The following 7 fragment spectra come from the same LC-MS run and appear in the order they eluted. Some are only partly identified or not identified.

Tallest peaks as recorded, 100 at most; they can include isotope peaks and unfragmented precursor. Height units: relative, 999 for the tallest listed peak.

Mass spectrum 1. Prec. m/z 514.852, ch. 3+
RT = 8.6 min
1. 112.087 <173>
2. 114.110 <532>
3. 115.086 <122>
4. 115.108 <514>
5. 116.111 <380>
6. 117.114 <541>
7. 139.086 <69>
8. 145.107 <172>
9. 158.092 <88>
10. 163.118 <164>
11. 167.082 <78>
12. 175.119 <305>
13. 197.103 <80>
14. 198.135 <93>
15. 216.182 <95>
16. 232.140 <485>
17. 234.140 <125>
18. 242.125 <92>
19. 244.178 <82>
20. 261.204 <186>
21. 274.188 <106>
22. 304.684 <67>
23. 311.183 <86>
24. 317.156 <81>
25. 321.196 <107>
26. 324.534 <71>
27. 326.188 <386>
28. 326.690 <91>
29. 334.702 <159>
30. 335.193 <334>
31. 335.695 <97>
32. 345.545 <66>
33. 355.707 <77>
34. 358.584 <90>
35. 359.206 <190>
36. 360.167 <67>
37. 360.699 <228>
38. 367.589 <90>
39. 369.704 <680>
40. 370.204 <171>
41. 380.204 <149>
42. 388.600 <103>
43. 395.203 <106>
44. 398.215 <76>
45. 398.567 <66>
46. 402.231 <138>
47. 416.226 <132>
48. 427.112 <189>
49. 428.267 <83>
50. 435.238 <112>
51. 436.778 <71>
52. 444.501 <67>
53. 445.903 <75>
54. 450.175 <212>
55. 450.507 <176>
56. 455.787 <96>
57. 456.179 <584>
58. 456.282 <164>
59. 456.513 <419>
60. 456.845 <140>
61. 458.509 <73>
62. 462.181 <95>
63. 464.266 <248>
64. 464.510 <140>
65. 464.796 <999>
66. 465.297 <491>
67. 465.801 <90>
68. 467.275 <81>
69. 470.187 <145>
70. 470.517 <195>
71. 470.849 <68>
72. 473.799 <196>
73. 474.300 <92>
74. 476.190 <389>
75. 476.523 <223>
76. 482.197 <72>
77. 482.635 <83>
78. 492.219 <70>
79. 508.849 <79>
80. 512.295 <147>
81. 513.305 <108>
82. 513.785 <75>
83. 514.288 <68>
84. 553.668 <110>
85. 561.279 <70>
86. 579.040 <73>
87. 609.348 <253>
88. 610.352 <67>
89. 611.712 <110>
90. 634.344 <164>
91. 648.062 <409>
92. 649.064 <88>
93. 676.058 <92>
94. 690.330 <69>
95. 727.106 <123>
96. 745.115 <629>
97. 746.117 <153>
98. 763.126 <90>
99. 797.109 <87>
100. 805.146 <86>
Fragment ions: none
Interpretation: not identified

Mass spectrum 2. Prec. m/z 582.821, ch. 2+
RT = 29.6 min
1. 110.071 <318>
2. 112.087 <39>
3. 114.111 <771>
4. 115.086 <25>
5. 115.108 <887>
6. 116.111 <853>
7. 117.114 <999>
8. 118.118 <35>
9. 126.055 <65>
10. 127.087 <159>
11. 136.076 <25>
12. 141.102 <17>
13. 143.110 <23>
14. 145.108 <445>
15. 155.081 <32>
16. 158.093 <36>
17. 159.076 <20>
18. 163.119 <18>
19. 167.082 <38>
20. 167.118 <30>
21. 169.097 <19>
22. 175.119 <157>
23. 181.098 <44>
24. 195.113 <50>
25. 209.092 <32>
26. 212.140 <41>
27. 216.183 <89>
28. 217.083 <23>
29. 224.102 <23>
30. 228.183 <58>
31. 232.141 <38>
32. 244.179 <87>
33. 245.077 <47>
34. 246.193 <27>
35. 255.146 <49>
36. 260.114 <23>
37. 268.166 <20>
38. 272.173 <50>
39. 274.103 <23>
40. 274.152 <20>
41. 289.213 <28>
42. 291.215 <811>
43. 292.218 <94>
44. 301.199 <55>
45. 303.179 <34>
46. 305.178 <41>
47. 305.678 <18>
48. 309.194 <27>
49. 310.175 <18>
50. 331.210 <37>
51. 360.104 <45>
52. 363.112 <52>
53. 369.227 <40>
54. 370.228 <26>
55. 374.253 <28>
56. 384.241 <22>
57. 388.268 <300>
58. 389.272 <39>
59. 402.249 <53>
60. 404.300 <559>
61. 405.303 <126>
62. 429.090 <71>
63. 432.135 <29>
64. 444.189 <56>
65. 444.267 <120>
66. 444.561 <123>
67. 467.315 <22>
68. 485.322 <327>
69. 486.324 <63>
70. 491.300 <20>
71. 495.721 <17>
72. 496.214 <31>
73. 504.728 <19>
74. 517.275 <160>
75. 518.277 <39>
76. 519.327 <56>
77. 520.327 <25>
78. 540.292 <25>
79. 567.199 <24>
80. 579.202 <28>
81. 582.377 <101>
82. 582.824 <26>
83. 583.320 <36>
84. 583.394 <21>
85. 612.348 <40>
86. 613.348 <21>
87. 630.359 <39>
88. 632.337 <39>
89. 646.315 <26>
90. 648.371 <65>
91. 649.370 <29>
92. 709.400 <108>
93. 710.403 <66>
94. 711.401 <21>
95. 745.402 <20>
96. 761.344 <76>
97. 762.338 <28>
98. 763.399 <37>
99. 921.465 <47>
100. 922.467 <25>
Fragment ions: 291.215: y1, 404.300: y2, 519.327: y3, 648.371: y4, 763.399: y5, 921.465: y7, 244.179: b1, 331.210: b2, 402.249: b3, 517.275: b4, 646.315: b5, 761.344: b6, 630.359: y4-H2O, 384.241: b3-H2O, 216.183: a1, 374.253: a3, 582.824: precursor++, 274.103: internal-SAD, 360.104: internal-DED, 145.108: whole tag, 114.111: tag reporter, 115.108: tag reporter, 116.111: tag reporter, 117.114: tag reporter, 118.118: tag reporter iso1, 292.218: y1 iso1, 405.303: y2 iso1, 518.277: b4 iso1, 520.327: y3 iso1, 583.320: precursor++ iso1, 649.370: y4 iso1, 762.338: b6 iso1, 922.467: y7 iso1
Interpretation: (itraq4)-VSADEDLK(itraq4) (0.95)

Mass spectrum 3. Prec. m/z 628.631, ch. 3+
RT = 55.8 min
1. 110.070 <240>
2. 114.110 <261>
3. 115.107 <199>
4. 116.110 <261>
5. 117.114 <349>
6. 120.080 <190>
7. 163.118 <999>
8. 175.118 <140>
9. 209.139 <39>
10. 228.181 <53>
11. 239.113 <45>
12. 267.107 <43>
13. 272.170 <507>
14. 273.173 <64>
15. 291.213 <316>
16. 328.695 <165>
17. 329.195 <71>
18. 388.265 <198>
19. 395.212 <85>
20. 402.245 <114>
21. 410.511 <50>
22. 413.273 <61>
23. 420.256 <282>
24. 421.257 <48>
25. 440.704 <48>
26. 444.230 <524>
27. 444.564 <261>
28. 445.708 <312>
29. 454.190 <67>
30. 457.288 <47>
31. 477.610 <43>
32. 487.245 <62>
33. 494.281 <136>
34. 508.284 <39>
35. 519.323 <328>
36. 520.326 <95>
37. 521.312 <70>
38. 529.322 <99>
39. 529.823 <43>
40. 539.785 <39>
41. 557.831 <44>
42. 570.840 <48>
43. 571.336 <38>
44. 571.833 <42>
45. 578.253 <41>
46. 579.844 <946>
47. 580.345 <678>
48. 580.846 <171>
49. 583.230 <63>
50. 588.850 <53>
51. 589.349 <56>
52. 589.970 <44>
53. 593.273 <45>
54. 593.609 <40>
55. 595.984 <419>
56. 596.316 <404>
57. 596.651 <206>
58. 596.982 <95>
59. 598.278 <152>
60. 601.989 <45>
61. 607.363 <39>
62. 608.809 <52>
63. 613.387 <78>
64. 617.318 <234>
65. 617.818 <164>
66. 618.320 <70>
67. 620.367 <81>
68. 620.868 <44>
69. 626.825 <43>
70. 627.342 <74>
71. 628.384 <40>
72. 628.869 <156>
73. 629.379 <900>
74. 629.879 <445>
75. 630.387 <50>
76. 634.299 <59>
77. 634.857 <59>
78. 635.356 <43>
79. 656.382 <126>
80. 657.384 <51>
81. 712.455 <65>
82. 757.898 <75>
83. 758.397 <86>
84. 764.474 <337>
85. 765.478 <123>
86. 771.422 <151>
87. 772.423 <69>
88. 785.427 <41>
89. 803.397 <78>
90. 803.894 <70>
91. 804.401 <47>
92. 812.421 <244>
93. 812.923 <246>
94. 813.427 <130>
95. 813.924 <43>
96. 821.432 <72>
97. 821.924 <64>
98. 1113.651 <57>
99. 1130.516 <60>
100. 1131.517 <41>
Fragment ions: none
Interpretation: unknown

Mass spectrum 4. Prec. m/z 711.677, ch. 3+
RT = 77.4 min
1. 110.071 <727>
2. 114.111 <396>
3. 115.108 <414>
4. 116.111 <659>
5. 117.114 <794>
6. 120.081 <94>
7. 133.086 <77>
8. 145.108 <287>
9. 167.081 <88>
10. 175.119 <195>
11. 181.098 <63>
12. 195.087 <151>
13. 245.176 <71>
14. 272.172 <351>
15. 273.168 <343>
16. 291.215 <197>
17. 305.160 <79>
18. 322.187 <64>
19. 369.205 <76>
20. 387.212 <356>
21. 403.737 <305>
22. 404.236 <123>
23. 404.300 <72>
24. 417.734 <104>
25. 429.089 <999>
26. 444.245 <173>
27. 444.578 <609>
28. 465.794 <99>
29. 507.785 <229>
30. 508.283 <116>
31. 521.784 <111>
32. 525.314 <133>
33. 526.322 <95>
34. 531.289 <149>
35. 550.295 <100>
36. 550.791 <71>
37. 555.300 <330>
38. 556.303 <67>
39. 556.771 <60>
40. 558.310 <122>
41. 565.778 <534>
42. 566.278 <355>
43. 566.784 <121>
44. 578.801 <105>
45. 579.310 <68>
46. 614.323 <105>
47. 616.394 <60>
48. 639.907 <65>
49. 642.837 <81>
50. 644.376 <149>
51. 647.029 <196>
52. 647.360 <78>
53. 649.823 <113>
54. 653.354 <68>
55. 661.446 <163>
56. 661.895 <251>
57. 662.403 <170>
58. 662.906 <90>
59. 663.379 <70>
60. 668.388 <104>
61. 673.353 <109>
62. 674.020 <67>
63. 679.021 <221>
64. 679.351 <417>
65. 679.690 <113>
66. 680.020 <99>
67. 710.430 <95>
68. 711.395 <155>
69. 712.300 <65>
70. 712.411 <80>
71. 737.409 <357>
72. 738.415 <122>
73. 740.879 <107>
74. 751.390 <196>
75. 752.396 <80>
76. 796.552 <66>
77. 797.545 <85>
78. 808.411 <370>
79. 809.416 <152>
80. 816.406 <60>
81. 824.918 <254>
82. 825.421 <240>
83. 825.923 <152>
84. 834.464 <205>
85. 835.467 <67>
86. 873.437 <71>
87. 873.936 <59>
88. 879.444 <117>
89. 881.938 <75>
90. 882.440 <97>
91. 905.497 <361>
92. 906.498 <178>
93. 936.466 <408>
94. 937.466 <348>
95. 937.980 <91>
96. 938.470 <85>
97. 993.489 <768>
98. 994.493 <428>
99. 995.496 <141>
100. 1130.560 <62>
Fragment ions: 175.119: y1, 322.187: y2, 751.390: y6, 808.411: y7, 879.444: y8, 936.466: y9, 993.489: y10, 565.778: y11++, 649.823: y13++, 273.168: b1, 387.212: b2, 555.300: b4, 668.388: b5, 305.160: y2-NH3, 740.879: y15-H3PO4++, 824.918: y17-H3PO4++, 881.938: y18-H3PO4++, 369.205: b2-H2O, 737.409: b6-H3PO4, 834.464: b7-H3PO4, 905.497: b8-H3PO4, 521.784: b9-H3PO4++, 550.295: b10-H3PO4++, 578.801: b11-H3PO4++, 614.323: b12-H3PO4++, 642.837: b13-H3PO4++, 245.176: a1, 679.021: precursor-H3PO4+++, 195.087: internal-HG, 110.071: immonium H, 120.081: immonium F, 145.108: whole tag, 114.111: tag reporter, 115.108: tag reporter, 116.111: tag reporter, 117.114: tag reporter, 550.791: b10-H3PO4++ iso1, 556.303: b4 iso1, 566.278: y11++ iso1, 566.784: y11++ iso2, 579.310: b11-H3PO4++ iso1, 679.351: precursor-H3PO4+++ iso1, 679.690: precursor-H3PO4+++ iso2, 680.020: precursor-H3PO4+++ iso3, 738.415: b6-H3PO4 iso1, 752.396: y6 iso1, 809.416: y7 iso1, 825.421: y17-H3PO4++ iso1, 825.923: y17-H3PO4++ iso2, 835.467: b7-H3PO4 iso1, 882.440: y18-H3PO4++ iso1, 906.498: b8-H3PO4 iso1, 937.466: y9 iso1, 938.470: y9 iso2, 994.493: y10 iso1, 995.496: y10 iso2
Interpretation: (itraq4)-QNPALS(ph)PAHGGAGPAFNFR (0.99)

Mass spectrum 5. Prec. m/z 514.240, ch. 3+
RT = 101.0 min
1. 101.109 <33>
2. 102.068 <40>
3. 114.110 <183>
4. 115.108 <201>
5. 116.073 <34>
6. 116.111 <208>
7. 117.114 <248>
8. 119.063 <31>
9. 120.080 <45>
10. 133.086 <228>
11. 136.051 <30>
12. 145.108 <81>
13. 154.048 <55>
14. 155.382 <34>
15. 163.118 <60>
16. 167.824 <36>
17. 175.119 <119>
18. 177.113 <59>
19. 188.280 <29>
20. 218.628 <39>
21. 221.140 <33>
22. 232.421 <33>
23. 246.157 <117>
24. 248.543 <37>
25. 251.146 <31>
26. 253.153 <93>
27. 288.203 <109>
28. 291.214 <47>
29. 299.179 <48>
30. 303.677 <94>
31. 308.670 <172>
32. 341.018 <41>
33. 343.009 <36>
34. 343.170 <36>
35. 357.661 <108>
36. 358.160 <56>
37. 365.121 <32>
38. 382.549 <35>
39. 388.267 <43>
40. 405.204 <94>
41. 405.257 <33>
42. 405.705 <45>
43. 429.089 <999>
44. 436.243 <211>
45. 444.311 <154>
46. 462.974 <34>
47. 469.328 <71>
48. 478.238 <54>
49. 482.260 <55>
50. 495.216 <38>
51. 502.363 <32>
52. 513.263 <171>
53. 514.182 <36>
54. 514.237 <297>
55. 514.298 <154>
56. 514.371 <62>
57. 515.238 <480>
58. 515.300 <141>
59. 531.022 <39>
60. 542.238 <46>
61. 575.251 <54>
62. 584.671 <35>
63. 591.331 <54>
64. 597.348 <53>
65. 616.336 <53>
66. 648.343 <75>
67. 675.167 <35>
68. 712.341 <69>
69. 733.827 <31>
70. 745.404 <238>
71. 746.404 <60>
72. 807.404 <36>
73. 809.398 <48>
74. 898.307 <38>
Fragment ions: none
Interpretation: unknown

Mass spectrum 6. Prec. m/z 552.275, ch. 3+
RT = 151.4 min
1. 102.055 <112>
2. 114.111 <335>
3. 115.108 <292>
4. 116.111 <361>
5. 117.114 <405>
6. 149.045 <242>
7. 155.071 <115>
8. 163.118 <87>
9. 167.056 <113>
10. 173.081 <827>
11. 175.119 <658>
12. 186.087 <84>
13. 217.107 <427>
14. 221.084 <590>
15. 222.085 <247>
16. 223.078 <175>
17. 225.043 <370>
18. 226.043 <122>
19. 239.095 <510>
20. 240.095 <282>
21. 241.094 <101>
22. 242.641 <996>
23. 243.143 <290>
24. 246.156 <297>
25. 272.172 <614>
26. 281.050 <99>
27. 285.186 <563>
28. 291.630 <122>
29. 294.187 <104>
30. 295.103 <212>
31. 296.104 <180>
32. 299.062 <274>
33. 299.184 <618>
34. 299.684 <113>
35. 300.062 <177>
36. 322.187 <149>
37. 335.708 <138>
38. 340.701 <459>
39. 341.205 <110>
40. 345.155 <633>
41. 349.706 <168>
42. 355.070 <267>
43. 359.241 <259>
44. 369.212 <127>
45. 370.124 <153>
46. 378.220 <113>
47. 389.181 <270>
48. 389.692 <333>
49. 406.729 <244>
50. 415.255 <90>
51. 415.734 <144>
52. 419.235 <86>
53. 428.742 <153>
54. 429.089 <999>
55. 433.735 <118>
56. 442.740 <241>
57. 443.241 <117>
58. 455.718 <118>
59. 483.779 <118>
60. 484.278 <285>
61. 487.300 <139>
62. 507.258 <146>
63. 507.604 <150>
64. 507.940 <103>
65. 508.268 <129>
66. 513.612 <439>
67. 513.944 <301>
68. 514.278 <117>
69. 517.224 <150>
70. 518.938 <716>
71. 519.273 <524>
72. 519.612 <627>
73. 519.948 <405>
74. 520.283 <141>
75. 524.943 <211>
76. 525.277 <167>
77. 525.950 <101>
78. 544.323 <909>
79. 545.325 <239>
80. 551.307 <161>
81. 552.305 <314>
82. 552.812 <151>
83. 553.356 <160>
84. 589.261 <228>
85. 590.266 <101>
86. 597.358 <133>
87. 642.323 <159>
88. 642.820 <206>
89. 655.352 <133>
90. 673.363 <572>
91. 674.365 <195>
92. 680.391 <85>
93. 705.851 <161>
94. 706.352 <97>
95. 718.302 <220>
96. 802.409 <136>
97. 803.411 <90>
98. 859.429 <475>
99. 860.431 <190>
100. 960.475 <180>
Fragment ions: none
Interpretation: no peptide assigned

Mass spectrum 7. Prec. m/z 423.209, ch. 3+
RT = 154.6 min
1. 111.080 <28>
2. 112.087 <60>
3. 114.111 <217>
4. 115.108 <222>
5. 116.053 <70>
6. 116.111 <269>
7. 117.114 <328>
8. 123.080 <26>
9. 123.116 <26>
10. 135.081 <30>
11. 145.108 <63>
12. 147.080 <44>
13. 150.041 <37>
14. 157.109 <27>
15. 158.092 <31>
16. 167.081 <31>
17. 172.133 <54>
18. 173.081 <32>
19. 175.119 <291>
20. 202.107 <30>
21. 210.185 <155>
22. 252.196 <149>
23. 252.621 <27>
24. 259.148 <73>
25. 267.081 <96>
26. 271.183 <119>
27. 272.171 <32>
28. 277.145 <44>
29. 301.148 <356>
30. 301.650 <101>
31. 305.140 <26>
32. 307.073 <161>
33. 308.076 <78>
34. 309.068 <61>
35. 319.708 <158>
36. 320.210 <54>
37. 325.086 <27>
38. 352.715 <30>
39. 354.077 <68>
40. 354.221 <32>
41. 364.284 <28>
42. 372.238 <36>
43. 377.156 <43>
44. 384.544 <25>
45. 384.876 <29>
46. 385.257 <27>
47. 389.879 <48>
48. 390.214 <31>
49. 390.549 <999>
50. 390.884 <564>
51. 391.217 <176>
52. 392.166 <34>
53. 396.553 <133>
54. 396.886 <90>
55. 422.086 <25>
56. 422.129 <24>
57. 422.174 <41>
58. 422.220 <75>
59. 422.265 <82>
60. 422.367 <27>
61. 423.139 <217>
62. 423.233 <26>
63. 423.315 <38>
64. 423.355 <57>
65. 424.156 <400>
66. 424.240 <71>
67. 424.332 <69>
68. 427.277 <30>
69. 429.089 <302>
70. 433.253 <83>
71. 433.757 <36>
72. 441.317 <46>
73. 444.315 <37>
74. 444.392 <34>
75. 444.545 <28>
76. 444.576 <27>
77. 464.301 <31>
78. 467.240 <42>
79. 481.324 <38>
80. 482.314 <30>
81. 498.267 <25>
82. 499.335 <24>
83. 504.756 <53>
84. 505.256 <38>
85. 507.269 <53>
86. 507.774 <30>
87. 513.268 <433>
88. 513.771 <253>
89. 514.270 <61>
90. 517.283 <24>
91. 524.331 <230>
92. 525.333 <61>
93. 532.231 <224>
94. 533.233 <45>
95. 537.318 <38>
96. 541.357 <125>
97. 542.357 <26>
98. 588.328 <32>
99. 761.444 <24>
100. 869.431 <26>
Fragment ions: none
Interpretation: unknown

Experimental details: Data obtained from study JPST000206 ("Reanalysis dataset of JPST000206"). Species sampled: Homo sapiens. IMAC phosphopeptide enrichment, iTRAQ labelling (metastatic 116/117, parent 114/115), SCX fractionation, reversed-phase LC-MS/MS on LTQ Orbitrap Velos with HCD or CID fragmentation. Conditions of this sample: strain: HCT116; material: cells; extract: IMAC phosphopeptide enrichment; itraq mix: metastatic clone (116, 117) and non-metastatic parent clone (114, 115). Enzyme: trypsin. The experiment used LTQ Orbitrap Velos as its mass spectrometer.